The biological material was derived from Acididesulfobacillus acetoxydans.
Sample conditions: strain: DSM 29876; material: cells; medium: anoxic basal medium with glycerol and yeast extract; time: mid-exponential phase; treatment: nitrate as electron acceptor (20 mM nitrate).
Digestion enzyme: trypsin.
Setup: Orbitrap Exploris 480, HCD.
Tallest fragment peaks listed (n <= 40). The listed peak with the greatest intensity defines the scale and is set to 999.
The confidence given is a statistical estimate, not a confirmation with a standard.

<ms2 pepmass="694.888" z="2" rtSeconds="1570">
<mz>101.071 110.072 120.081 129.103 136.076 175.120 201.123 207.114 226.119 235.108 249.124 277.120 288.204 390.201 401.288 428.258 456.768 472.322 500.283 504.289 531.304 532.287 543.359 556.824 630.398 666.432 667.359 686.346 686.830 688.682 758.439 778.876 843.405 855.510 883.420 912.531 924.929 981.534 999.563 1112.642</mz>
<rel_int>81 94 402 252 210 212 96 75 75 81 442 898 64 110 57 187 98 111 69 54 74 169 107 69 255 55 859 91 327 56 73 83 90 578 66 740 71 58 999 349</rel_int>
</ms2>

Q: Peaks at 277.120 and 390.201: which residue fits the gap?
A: Observed difference: 113.081. Matching residue: leucine or isoleucine (L/I). Residue mass: 113.084.

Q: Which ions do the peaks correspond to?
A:
- 175.12: y1 +R
- 288.20: y2 +I
- 401.29: y3 +I
- 472.32: y4 +A
- 543.36: y5 +A
- 630.40: y6 +S
- 855.51: y8 +PQ
- 428.26: y8 2+
- 912.53: y9 +G
- 456.77: y9 2+
- 999.56: y10 +S
- 500.28: y10 2+
- 1112.64: y11 +L
- 556.82: y11 2+
- 277.12: b2 +FE
- 390.20: b3 +L
- 981.53: y10-H2O
- 249.12: a2
- 201.12: internal LS
- 226.12: internal PQ
- 101.07: imm(Q)
- 120.08: imm(F)

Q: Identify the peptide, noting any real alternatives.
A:
1. FELSGPQSAAIIR [0.99]

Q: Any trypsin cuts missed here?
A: No, none.

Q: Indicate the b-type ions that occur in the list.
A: b2 and b3.

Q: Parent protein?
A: Beta sliding clamp (DEACI_0452, A0A8S0VVM9), residues 339 to 351.

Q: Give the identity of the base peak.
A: m/z 999.563 represents y10, namely the last 10 residues (SGPQSAAIIR), charge 1+.